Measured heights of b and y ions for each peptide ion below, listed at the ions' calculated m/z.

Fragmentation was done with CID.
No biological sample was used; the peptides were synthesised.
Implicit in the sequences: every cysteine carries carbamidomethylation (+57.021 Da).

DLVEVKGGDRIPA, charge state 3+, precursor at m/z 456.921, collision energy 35
x=570.8222 y=100.0 y_11^2
x=407.2325 y=82.8 y_8^2
x=571.3198 y=75.3 y_5
x=640.3539 y=41.1 b_12^2
x=741.4141 y=35.0 b_7
x=229.1183 y=28.0 b_2
x=371.2107 y=24.3 b_7^2
x=591.8275 y=15.7 b_11^2
x=628.3413 y=11.6 y_6
x=343.1850 y=10.5 y_7^2
x=399.7214 y=9.1 b_8^2
x=314.6743 y=8.9 y_6^2
x=187.1077 y=5.6 y_2
x=684.3926 y=5.5 b_6
x=685.3628 y=4.8 y_7
x=328.1867 y=3.2 b_3
x=521.2880 y=2.4 y_10^2
x=535.2855 y=2.2 b_10^2
x=556.2977 y=2.1 b_5
x=300.1918 y=1.4 y_3
x=627.3643 y=1.3 y_12^2
x=798.4356 y=1.0 b_8
x=286.1635 y=0.9 y_5^2
x=813.4577 y=0.6 y_8
x=912.5261 y=0.2 y_9
x=457.2293 y=0.1 b_4
x=457.2349 y=0.1 b_9^2
x=456.2929 y=0.1 y_4
x=913.4625 y=0.1 b_9

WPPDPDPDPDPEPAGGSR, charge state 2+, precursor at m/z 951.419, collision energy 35
x=770.3792 y=100.0 y_8
x=982.4589 y=63.3 y_10
x=1132.4581 y=62.3 b_10
x=1194.5386 y=60.4 y_12
x=920.3785 y=46.1 b_8
x=1406.6183 y=40.3 y_14
x=708.2988 y=34.1 b_6
x=858.3790 y=23.7 y_17^2
x=496.2191 y=14.5 b_4
x=1618.6980 y=11.3 y_16
x=544.2838 y=10.8 y_6
x=809.8526 y=8.1 y_16^2
x=703.8127 y=5.8 y_14^2
x=1358.5536 y=4.9 b_12
x=597.7729 y=1.4 y_12^2
x=284.1393 y=1.2 b_2
x=885.4061 y=0.8 y_9
x=1526.6434 y=0.6 b_14
x=1727.7184 y=0.6 b_17
x=1309.5656 y=0.6 y_13
x=1521.6453 y=0.6 y_15
x=1097.4858 y=0.5 y_11
x=805.3515 y=0.5 b_7
x=491.7331 y=0.5 y_10^2
x=761.3262 y=0.5 y_15^2
x=1017.4312 y=0.4 b_9
x=673.3264 y=0.4 y_7
x=1229.5110 y=0.4 b_11
x=447.2310 y=0.4 y_5
x=381.1921 y=0.3 b_3
x=1715.7507 y=0.3 y_17
x=1583.6649 y=0.3 b_15
x=376.1939 y=0.3 y_4
x=655.2864 y=0.2 y_13^2
x=319.1725 y=0.2 y_3
x=443.2067 y=0.2 y_9^2
x=1640.6864 y=0.2 b_16

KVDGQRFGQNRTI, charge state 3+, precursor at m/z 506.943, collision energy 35
x=695.8629 y=100.0 y_12^2
x=646.3287 y=51.7 y_11^2
x=588.8152 y=27.4 y_10^2
x=343.1976 y=2.3 b_3
x=688.3737 y=2.0 y_6
x=496.2752 y=1.6 y_8^2
x=560.3045 y=1.5 y_9^2
x=228.1707 y=1.0 b_2
x=835.4421 y=1.0 y_7
x=631.3522 y=0.5 y_5
x=643.8392 y=0.5 b_11^2
x=233.1496 y=0.3 y_2
x=418.2247 y=0.3 y_7^2
x=400.2191 y=0.2 b_4
x=389.2507 y=0.2 y_3
x=694.3631 y=0.2 b_12^2
x=416.2272 y=0.2 b_7^2
x=528.2776 y=0.1 b_5
x=444.7379 y=0.1 b_8^2
x=503.2936 y=0.1 y_4
x=565.7887 y=0.1 b_10^2
x=344.6905 y=0.1 y_6^2
x=684.3787 y=0.1 b_6
x=316.1797 y=0.1 y_5^2
x=888.4686 y=0.1 b_8
x=1286.6713 y=0.1 b_11
x=195.1290 y=0.1 y_3^2
x=252.1505 y=0.1 y_4^2
x=1016.5272 y=0.1 b_9
x=264.6425 y=0.1 b_5^2
x=172.1024 y=0.1 b_3^2

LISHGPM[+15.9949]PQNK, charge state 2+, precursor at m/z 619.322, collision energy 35
x=506.2375 y=100.0 y_9^2
x=787.3767 y=70.9 y_7
x=752.3760 y=46.4 b_7
x=486.2671 y=41.1 y_4
x=462.7214 y=39.9 y_8^2
x=730.3552 y=28.1 y_6
x=1011.4677 y=21.7 y_9
x=451.2664 y=19.3 b_4
x=508.2878 y=15.8 b_5
x=977.4873 y=13.5 b_9
x=562.7795 y=12.7 y_10^2
x=1091.5303 y=8.9 b_10
x=924.4356 y=7.7 y_8
x=261.1557 y=7.0 y_2
x=489.2473 y=6.4 b_9^2
x=227.1754 y=3.9 b_2
x=546.2687 y=3.3 b_10^2
x=849.4287 y=1.4 b_8
x=633.3025 y=1.2 y_5
x=394.1920 y=1.1 y_7^2
x=314.2074 y=1.0 b_3
x=605.3406 y=1.0 b_6
x=389.2143 y=0.8 y_3
x=1124.5518 y=0.3 y_10
x=317.1549 y=0.2 y_5^2
x=425.2180 y=0.2 b_8^2

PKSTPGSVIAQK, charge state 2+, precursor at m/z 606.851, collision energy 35
x=987.5469 y=100.0 y_10
x=799.4672 y=90.7 y_8
x=558.3246 y=32.0 y_11^2
x=558.3610 y=32.0 y_5
x=226.1550 y=28.1 b_2
x=900.5149 y=25.8 y_9
x=414.2347 y=17.3 b_4
x=867.4935 y=11.0 b_9
x=1066.5891 y=10.4 b_11
x=346.2085 y=9.5 y_3
x=938.5306 y=8.7 b_10
x=459.2926 y=7.5 y_4
x=754.4094 y=7.0 b_8
x=313.1870 y=6.0 b_3
x=702.4145 y=4.9 y_7
x=533.7982 y=3.2 b_11^2
x=275.1714 y=3.2 y_2
x=511.2875 y=2.3 b_5
x=645.3930 y=1.8 y_6
x=655.3409 y=1.6 b_7
x=400.2372 y=1.5 y_8^2
x=328.1741 y=1.5 b_7^2
x=1115.6418 y=1.4 y_11
x=434.2504 y=1.2 b_9^2
x=568.3090 y=1.1 b_6
x=494.2771 y=0.8 y_10^2
x=469.7689 y=0.8 b_10^2
x=323.2001 y=0.6 y_6^2

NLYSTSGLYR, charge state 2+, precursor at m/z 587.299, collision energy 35
x=946.4629 y=100.0 y_8
x=783.3995 y=62.3 y_7
x=391.1976 y=34.1 b_3
x=696.3675 y=23.3 y_6
x=595.3198 y=22.0 y_5
x=228.1343 y=19.1 b_2
x=508.2878 y=13.8 y_4
x=473.7351 y=10.2 y_8^2
x=478.2296 y=9.9 b_4
x=338.1823 y=8.4 y_2
x=392.2034 y=7.3 y_7^2
x=530.2771 y=6.6 y_9^2
x=666.3093 y=3.8 b_6
x=836.4149 y=3.6 b_8
x=451.2664 y=1.7 y_3
x=999.4782 y=1.5 b_9
x=175.1190 y=0.8 y_1
x=723.3308 y=0.6 b_7
x=1059.5470 y=0.1 y_9
x=298.1635 y=0.1 y_5^2

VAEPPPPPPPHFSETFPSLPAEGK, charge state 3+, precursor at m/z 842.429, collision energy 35
x=1113.5652 y=100.0 y_21^2
x=1065.0387 y=75.1 y_20^2
x=798.4356 y=51.9 y_8
x=1016.5124 y=37.2 y_19^2
x=864.4250 y=17.6 b_16^2
x=967.9860 y=12.8 y_18^2
x=919.4596 y=9.4 y_17^2
x=591.3137 y=8.8 b_6
x=501.2667 y=8.3 y_5
x=1013.0095 y=7.1 b_19^2
x=945.5040 y=7.0 y_9
x=1046.5516 y=6.6 y_10
x=399.7214 y=5.4 y_8^2
x=701.3828 y=5.2 y_7
x=397.2082 y=5.0 b_4
x=300.1554 y=4.7 b_3
x=632.3297 y=4.3 b_12^2
x=1262.6263 y=4.1 y_12
x=494.2609 y=4.1 b_5
x=790.8908 y=3.7 b_15^2
x=1178.0864 y=3.6 y_22^2
x=740.3670 y=3.2 b_14^2
x=1263.6521 y=3.1 b_12
x=1161.5757 y=2.9 b_22^2
x=1116.5836 y=2.1 b_11
x=773.8804 y=2.0 y_14^2
x=688.3665 y=2.0 b_7
x=1175.5942 y=2.0 y_11
x=912.9514 y=1.8 b_17^2
x=473.2556 y=1.3 y_9^2
x=822.4069 y=1.2 y_15^2
x=1190.0864 y=0.9 b_23^2
x=1409.6947 y=0.9 y_13
x=1097.0544 y=0.8 b_21^2
x=558.7955 y=0.6 b_11^2
x=1727.8428 y=0.6 b_16
x=870.9332 y=0.5 y_16^2
x=1061.5359 y=0.3 b_20^2
x=351.1951 y=0.3 y_7^2
x=404.2140 y=0.3 y_4
x=1643.8064 y=0.2 y_15
x=1213.6050 y=0.2 y_23^2
x=1580.7744 y=0.2 b_15
x=979.5247 y=0.2 b_10
x=588.3008 y=0.2 y_11^2

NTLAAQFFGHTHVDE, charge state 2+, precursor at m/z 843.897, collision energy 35
x=770.3706 y=100.0 b_14^2
x=712.8571 y=87.7 b_13^2
x=663.3229 y=83.3 b_12^2
x=794.3428 y=52.6 y_7
x=1088.4796 y=52.2 y_9
x=941.4112 y=45.9 y_8
x=1287.5753 y=38.1 y_11
x=1358.6124 y=32.4 y_12
x=737.3213 y=30.1 y_6
x=736.3519 y=22.4 y_13^2
x=679.8098 y=22.3 y_12^2
x=786.8757 y=21.4 y_14^2
x=1216.5382 y=20.8 y_10
x=1087.5320 y=20.2 b_10
x=600.2624 y=16.5 y_5
x=1188.5796 y=14.7 b_11
x=746.3832 y=13.1 b_7
x=1325.6385 y=11.3 b_12
x=400.2191 y=10.1 b_4
x=329.1819 y=9.3 b_3
x=499.2147 y=9.2 y_4
x=599.3148 y=9.1 b_6
x=471.2092 y=6.8 y_8^2
x=471.2562 y=6.8 b_5
x=893.4516 y=6.1 b_8
x=544.2696 y=5.3 b_10^2
x=644.2913 y=5.3 y_11^2
x=950.4730 y=4.7 b_9
x=1471.6964 y=3.9 y_13
x=608.7727 y=3.0 y_10^2
x=1424.7069 y=2.0 b_13
x=362.1558 y=1.7 y_3
x=263.0874 y=1.7 y_2
x=1539.7339 y=0.5 b_14

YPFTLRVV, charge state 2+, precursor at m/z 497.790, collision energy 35
x=416.2580 y=100.0 y_7^2
x=734.4559 y=57.8 y_6
x=587.3875 y=30.3 y_5
x=486.3398 y=17.8 y_4
x=261.1234 y=14.4 b_2
x=831.5087 y=8.9 y_7
x=367.7316 y=8.3 y_6^2
x=439.2502 y=8.3 b_7^2
x=373.2558 y=5.8 y_3
x=408.1918 y=5.5 b_3
x=217.1547 y=5.1 y_2
x=389.7159 y=3.5 b_6^2
x=778.4246 y=3.2 b_6
x=509.2395 y=1.8 b_4
x=877.4930 y=1.0 b_7
x=622.3235 y=0.9 b_5
x=294.1974 y=0.2 y_5^2

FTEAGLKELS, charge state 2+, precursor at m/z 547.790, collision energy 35
x=495.2687 y=100.0 b_9^2
x=646.3770 y=77.9 y_6
x=846.4567 y=67.0 y_8
x=876.4462 y=65.3 b_8
x=717.4141 y=49.0 y_7
x=476.2715 y=48.3 y_4
x=989.5302 y=47.0 b_9
x=295.1814 y=34.0 y_5^2
x=249.1234 y=33.0 b_2
x=619.3086 y=32.8 b_6
x=449.2031 y=31.6 b_4
x=438.7267 y=19.5 b_8^2
x=589.3555 y=17.5 y_5
x=219.1339 y=15.8 y_2
x=747.4036 y=12.0 b_7
x=378.1660 y=11.6 b_3
x=506.2245 y=8.2 b_5
x=474.2558 y=6.2 y_9^2
x=947.5044 y=5.8 y_9
x=423.7320 y=5.2 y_8^2
x=348.1765 y=4.2 y_3
x=359.2107 y=1.7 y_7^2
x=374.2054 y=1.1 b_7^2
x=323.6921 y=0.2 y_6^2